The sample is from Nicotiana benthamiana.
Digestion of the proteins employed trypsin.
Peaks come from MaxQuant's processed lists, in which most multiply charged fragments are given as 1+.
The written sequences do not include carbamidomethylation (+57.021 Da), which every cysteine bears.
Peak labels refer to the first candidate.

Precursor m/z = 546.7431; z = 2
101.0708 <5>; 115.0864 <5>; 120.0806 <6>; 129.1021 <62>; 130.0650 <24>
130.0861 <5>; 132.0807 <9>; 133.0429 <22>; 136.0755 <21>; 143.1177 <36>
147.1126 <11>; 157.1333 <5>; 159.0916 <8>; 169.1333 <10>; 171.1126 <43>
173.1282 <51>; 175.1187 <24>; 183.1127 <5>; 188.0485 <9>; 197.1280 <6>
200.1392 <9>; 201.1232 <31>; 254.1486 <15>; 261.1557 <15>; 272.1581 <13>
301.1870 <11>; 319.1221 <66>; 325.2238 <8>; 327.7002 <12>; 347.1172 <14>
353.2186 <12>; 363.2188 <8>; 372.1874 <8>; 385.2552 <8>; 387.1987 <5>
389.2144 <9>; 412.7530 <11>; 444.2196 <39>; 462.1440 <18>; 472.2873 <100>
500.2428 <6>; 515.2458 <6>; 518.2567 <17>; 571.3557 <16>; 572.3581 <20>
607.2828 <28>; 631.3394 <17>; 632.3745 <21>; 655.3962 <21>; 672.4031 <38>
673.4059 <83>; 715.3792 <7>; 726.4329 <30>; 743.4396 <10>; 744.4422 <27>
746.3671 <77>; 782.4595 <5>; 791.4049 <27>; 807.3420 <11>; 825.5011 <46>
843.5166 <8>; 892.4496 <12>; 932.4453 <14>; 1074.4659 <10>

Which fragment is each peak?
147.1126 [y1 +K]; 261.1557 [y2 +N]; 389.2144 [y3 +Q]; 518.2567 [y4 +E]; 631.3394 [y5 +L]; 746.3671 [y6 +D]; 932.4453 [y7 +W]; 347.1172 [b2 +CW]; 462.1440 [b3 +D]; 129.1021 [y1-H2O]; 130.0861 [y1-NH3]; 372.1874 [y3-NH3]; 500.2428 [y4-H2O]; 133.0429 [a1]; 319.1221 [a2]; 101.0708 [imm Q]; 159.0916 [imm W]

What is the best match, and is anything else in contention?
CWDLEQNK
Posterior probability: 99%

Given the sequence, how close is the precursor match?
We calculate m/z 546.7426, so the error is +1.0 ppm.